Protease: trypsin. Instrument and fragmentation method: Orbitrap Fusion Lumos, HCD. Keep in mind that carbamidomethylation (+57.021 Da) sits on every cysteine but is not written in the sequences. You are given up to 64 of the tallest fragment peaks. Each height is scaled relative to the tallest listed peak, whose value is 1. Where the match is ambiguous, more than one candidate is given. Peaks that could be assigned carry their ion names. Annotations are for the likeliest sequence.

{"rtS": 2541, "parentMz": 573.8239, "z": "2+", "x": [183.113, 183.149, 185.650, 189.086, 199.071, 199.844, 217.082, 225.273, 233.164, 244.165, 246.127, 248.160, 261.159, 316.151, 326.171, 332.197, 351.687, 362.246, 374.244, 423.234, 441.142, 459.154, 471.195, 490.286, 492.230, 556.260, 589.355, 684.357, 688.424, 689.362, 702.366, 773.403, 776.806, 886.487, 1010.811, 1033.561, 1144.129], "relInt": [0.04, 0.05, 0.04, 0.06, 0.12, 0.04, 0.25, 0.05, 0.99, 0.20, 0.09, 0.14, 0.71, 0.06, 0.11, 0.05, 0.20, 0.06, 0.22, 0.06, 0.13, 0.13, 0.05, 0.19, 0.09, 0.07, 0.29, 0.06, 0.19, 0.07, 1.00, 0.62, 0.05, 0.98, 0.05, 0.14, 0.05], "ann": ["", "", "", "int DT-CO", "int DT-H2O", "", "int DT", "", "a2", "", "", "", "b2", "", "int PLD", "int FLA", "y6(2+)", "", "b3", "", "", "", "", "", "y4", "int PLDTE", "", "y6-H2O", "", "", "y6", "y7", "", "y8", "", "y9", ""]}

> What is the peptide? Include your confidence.
  LFLAPLDTEK (confidence 99%)